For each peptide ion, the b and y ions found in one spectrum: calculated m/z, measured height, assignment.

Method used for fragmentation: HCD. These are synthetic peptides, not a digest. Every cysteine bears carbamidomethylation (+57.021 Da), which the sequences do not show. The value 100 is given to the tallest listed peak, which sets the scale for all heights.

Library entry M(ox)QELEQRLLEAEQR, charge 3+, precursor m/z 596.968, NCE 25
peak 175.119 1 (y1)
peak 276.101 27 (b2)
peak 303.178 11 (y2)
peak 316.654 1 (y5 2+)
peak 405.144 14 (b3)
peak 432.220 2 (y3)
peak 466.219 9 (b7 2+)
peak 503.257 10 (y4)
peak 507.788 4 (y8 2+)
peak 518.228 6 (b4)
peak 522.761 19 (b8 2+)
peak 571.817 34 (y9 2+)
peak 579.303 11 (b9 2+)
peak 632.300 26 (y5)
peak 636.339 38 (y10 2+)
peak 643.824 5 (b10 2+)
peak 647.271 2 (b5)
peak 692.881 73 (y11 2+)
peak 743.864 2 (b12 2+)
peak 745.384 9 (y6)
peak 757.402 100 (y12 2+)
peak 821.431 15 (y13 2+)
peak 858.468 4 (y7)

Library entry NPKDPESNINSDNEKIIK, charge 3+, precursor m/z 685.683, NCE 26
peak 147.113 22 (y1)
peak 260.197 11 (y2)
peak 340.198 6 (b3)
peak 341.164 5 (b6 2+)
peak 373.281 9 (y3)
peak 441.701 20 (b8 2+)
peak 455.225 20 (b4)
peak 473.764 14 (y8 2+)
peak 498.243 16 (b9 2+)
peak 501.376 5 (y4)
peak 530.785 22 (y9 2+)
peak 555.265 6 (b10 2+)
peak 587.327 10 (y10 2+)
peak 598.781 5 (b11 2+)
peak 681.320 20 (b6)
peak 687.865 7 (y12 2+)
peak 744.461 6 (y6)
peak 768.352 20 (b7)
peak 800.912 19 (y14 2+)
peak 858.426 7 (y15 2+)
peak 859.488 11 (y7)
peak 882.395 100 (b8)
peak 898.427 27 (b16 2+)
peak 946.520 34 (y8)
peak 954.969 23 (b17 2+)
peak 995.479 20 (b9)
peak 1060.563 78 (y9)

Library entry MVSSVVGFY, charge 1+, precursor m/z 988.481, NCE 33
peak 182.081 11 (y1)
peak 231.116 100 (b2)
peak 318.148 47 (b3)
peak 329.150 35 (y2)
peak 386.171 9 (y3)
peak 405.180 65 (b4)
peak 485.239 14 (y4)
peak 504.249 61 (b5)
peak 603.317 17 (b6)
peak 660.339 8 (b7)

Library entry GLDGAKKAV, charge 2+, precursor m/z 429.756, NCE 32
peak 118.086 31 (y1)
peak 171.113 73 (b2)
peak 189.123 18 (y2)
peak 258.679 4 (y5 2+)
peak 286.140 16 (b3)
peak 287.190 37 (y6 2+)
peak 317.218 43 (y3)
peak 335.698 6 (b7 2+)
peak 343.161 3 (b4)
peak 344.703 53 (y7 2+)
peak 371.216 8 (b8 2+)
peak 401.245 16 (y8 2+)
peak 414.198 9 (b5)
peak 445.313 27 (y4)
peak 516.350 9 (y5)
peak 542.293 3 (b6)
peak 573.372 52 (y6)
peak 670.388 31 (b7)
peak 688.399 100 (y7)
peak 741.425 12 (b8)

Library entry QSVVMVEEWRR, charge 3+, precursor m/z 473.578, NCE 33
peak 175.119 20 (y1)
peak 216.098 3 (b2)
peak 259.153 13 (y3 2+)
peak 315.166 2 (b3)
peak 323.675 11 (y4 2+)
peak 388.196 8 (y5 2+)
peak 437.730 31 (y6 2+)
peak 503.250 100 (y7 2+)
peak 517.299 4 (y3)
peak 552.785 78 (y8 2+)
peak 602.319 37 (y9 2+)
peak 622.808 2 (b10 2+)
peak 645.835 22 (y10 2+)
peak 646.342 16 (y4)
peak 775.385 3 (y5)
peak 874.453 2 (y6)

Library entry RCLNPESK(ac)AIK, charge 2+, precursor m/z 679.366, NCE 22
peak 147.113 39 (y1)
peak 260.197 30 (y2)
peak 331.234 16 (y3)
peak 501.340 6 (y4)
peak 514.253 15 (b8 2+)
peak 544.266 23 (b4)
peak 549.772 100 (b9 2+)
peak 588.372 31 (y5)
peak 606.314 33 (b10 2+)
peak 770.361 34 (b6)
peak 814.467 14 (y7)
peak 1027.499 12 (b8)
peak 1098.536 54 (b9)
peak 1211.620 50 (b10)

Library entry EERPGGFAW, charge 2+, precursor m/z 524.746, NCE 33
peak 205.097 95 (y1)
peak 259.092 1 (b2)
peak 276.134 31 (y2)
peak 387.182 3 (b7 2+)
peak 415.194 14 (b3)
peak 422.701 3 (b8 2+)
peak 423.203 2 (y3)
peak 569.268 2 (b5)
peak 626.289 12 (b6)
peak 634.298 4 (y6)
peak 773.358 54 (b7)
peak 790.399 7 (y7)
peak 844.395 100 (b8)
peak 919.442 2 (y8)

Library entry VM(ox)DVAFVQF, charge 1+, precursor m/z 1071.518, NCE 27
peak 166.086 8 (y1)
peak 247.111 20 (b2)
peak 294.145 28 (y2)
peak 362.138 77 (b3)
peak 393.213 7 (y3)
peak 461.206 49 (b4)
peak 532.244 48 (b5)
peak 540.282 6 (y4)
peak 611.319 5 (y5)
peak 679.312 100 (b6)
peak 778.380 42 (b7)
peak 825.414 1 (y7)
peak 906.439 10 (b8)

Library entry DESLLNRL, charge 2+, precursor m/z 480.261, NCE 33
peak 245.077 42 (b2)
peak 288.203 4 (y2)
peak 332.109 15 (b3)
peak 402.246 42 (y3)
peak 515.330 83 (y4)
peak 628.414 31 (y5)
peak 715.446 100 (y6)
peak 828.421 1 (b7)

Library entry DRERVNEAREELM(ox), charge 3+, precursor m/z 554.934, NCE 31
peak 166.053 100 (y1)